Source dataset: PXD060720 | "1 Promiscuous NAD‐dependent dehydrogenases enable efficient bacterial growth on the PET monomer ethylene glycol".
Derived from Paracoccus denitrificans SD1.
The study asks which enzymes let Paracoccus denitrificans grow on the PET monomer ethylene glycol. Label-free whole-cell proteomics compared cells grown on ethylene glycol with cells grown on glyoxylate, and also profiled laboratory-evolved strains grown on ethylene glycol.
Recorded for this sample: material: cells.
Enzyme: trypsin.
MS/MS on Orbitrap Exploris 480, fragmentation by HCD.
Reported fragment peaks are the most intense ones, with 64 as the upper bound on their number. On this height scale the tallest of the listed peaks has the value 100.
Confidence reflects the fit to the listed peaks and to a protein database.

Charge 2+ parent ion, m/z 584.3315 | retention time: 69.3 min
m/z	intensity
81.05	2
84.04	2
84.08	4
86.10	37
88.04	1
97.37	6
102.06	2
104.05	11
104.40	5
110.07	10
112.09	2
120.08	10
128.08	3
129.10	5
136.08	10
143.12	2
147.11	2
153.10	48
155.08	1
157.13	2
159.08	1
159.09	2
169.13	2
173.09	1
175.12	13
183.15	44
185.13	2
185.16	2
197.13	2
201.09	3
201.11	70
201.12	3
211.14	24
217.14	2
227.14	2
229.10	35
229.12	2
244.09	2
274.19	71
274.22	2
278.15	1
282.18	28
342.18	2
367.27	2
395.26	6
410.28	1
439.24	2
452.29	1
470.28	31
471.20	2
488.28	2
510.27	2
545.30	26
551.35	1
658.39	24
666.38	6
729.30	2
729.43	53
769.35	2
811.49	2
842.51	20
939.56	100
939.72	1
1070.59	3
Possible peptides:
  PMPLALGVDVR, almost certain, 99%
Precursor error: +0.2 ppm
Explained intensity: 79%
Bond coverage: 9 of 10
Source protein: Nucleotide-binding protein Pden_2850 (Pden_2850, A1B5Z0)
Taxon: Paracoccus denitrificans
Observed mass: 1166.648 Da
Residues whose order the peaks leave open: V8-D9
Interpreted peaks:
86.10 imm L/I
88.04 imm D
104.05 imm M
112.09 imm R-NH3
157.13 LA-CO internal
175.12 y1
183.15 PL-CO internal
185.13 LA internal
201.11 a2
211.14 PL internal
229.10 b2
274.19 y2
282.18 PLA internal
342.18 MPL internal
395.26 PLAL internal
439.24 b4
452.29 PLALG internal
470.28 y9++
488.28 y4
510.27 b5
545.30 y5
658.39 y6
729.43 y7
842.51 y8
939.56 y9
1070.59 y10